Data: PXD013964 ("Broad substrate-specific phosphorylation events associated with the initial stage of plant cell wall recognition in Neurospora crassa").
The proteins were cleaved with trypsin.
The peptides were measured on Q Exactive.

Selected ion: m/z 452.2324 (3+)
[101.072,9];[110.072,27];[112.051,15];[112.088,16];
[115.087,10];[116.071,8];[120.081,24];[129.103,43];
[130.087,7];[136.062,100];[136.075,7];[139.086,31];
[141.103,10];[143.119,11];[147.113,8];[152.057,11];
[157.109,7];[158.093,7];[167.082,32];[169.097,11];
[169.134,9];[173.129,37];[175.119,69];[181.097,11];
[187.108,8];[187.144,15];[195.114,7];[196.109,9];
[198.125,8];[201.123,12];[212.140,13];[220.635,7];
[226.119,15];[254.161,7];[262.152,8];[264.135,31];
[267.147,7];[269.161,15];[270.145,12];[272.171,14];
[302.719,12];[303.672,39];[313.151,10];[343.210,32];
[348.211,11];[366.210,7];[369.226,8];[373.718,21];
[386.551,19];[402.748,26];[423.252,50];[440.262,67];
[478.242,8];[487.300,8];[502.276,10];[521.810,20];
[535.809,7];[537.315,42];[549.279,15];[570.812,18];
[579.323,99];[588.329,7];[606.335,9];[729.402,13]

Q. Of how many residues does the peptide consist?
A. A total of 11 residues.

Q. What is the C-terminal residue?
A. Arginine, symbol R.

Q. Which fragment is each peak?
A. 112.088 [Imm-R-NH3]; 157.109 [y1-H2O]; 158.093 [y1-NH3]; 175.119 [y1]; 187.108 [a2]; 373.718 [y6^2+]; 423.252 [y7^2+]; 487.300 [y8^2+]; 502.276 [y4-NH3]; 521.810 [y9-H3PO4^2+]; 579.323 [y10-H3PO4^2+]; 729.402 [y6-NH3]

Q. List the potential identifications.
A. VDS(+79.97)KVNLTSRR
Reliability: 0.99

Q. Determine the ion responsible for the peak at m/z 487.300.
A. The peak at m/z 487.300 comes from y8^2+, that is, the last 8 residues (KVNLTSRR), charge 2+.

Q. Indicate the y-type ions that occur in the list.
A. y1, y6, y7 and y8.

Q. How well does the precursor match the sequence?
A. From the calculated m/z, 452.2328, an error of -0.9 ppm follows.